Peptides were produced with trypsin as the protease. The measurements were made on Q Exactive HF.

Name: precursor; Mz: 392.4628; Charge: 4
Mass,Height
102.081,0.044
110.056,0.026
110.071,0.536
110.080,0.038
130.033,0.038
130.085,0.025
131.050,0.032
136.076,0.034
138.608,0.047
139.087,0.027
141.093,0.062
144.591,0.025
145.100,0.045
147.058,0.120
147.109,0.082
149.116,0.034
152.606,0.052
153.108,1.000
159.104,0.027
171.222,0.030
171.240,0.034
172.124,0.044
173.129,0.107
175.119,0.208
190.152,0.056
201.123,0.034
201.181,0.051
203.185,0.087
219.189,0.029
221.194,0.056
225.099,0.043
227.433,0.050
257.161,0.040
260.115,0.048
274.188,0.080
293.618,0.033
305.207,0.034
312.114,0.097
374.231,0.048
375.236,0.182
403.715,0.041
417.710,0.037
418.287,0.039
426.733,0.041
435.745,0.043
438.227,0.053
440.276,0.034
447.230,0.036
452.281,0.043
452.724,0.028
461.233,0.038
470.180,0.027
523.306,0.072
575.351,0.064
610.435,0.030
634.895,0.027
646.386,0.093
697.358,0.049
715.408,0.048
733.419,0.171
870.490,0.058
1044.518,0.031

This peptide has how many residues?
Its length is 11 residues.

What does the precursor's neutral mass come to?
Subtract 1.00728 from the m/z and multiply the result by 4: 1565.822 Da.

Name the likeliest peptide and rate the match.
[+304.2054]-FAC[+71.0371]HSASLTVR (confidence 0.90)

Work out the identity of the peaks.
* 110.07 = imm H
* 175.12 = y1
* 257.16 = y2-NH3
* 274.19 = y2
* 375.24 = y3
* 417.71 = b4^2
* 426.73 = y8-H2O^2
* 435.75 = y8^2
* 452.28 = b1
* 461.23 = b5^2
* 470.18 = int. AC[+71.0371]HS
* 575.35 = y5
* 646.39 = y6
* 697.36 = b3
* 715.41 = y7-H2O
* 733.42 = y7
* 870.49 = y8
* 1044.52 = y9

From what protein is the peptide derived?
Non-POU domain-containing octamer-binding protein (NONO, A0A452DKZ8), residues 142 to 152.

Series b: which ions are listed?
b1, b3, b4 and b5.

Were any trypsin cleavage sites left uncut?
Count: 0.

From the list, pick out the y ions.
y1, y2, y3, y5, y6, y7, y8 and y9.